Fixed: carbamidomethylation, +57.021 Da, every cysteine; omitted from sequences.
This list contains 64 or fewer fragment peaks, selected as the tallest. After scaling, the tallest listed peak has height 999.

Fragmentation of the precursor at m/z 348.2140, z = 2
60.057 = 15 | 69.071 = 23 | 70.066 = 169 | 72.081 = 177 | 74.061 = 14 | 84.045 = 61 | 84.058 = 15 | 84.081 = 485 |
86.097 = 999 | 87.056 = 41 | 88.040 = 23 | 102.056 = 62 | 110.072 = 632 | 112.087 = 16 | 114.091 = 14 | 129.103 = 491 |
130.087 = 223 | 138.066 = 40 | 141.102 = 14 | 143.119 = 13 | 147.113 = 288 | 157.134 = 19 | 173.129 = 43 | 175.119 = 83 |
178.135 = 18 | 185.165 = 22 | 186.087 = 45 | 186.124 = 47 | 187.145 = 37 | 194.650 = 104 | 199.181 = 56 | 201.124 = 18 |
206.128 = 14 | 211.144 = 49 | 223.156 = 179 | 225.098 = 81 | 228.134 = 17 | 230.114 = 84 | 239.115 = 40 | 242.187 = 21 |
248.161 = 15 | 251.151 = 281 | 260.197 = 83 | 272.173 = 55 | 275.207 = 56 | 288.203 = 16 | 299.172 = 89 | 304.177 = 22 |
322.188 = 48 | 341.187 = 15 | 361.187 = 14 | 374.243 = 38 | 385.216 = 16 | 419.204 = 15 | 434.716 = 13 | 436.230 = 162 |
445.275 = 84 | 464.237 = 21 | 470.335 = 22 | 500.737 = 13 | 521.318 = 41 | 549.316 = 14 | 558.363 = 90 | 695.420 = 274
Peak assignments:
84.081: immonium K-NH3
86.097: immonium L/I
110.072: immonium H
129.103: y1-H2O
130.087: y1-NH3
147.113: y1
186.087: internal GAG
242.187: y2-H2O
260.197: y2
299.172: internal GAGL
436.230: b5
521.318: a6
549.316: b6
558.363: y6
695.420: p
Potential peptides:
1) HGAGLLK: 0.80

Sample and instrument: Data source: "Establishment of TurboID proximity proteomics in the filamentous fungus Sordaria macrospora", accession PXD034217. Organism(s): Sordaria macrospora. The peptides result from digestion with trypsin. The spectra were recorded on Q Exactive HF. The software merged each recognised isotope cluster into one peak at charge 1.